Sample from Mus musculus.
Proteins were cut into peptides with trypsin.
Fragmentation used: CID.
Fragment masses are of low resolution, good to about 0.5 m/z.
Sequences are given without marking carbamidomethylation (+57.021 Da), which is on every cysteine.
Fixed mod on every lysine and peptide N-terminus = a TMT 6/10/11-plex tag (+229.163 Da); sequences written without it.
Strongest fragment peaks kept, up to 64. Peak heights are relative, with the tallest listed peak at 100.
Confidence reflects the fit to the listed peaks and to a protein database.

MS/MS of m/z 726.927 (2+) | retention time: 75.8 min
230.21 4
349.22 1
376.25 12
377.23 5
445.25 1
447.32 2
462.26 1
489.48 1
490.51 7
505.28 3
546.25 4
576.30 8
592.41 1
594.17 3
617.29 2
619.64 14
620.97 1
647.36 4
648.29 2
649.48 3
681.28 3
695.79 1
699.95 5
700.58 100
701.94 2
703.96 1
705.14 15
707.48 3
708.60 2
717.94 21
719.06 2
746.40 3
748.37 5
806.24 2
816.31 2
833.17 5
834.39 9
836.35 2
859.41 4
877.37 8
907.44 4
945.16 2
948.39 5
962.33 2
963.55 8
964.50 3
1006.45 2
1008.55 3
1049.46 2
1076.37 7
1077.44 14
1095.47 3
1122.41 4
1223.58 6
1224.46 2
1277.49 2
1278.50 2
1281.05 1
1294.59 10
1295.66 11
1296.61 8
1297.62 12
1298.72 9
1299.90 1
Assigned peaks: 376.25 y(1) +K, 594.17 y(3) +FA, 707.48 y(4) +L, 836.35 y(5) +E, 907.44 y(6) +A, 1008.55 y(7) +T, 546.25 b(3) +SQT, 617.29 b(4) +A, 746.40 b(5) +E, 859.41 b(6) +L, 1006.45 b(7) +F, 1077.44 b(8) +A, 576.30 y(3)-18, 1049.46 a(8), 717.94 parent-18^2
Candidate: SQTAELFAK
How sure: firm
Close rivals: none found
Modified residues: only the fixed ones
Molecular formula: C60[13C]8H111N13[15N]2O19
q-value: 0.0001
Organism: Mus musculus
Observed mass: 1451.839 Da
Order not fixed by the main ion series: S1-Q2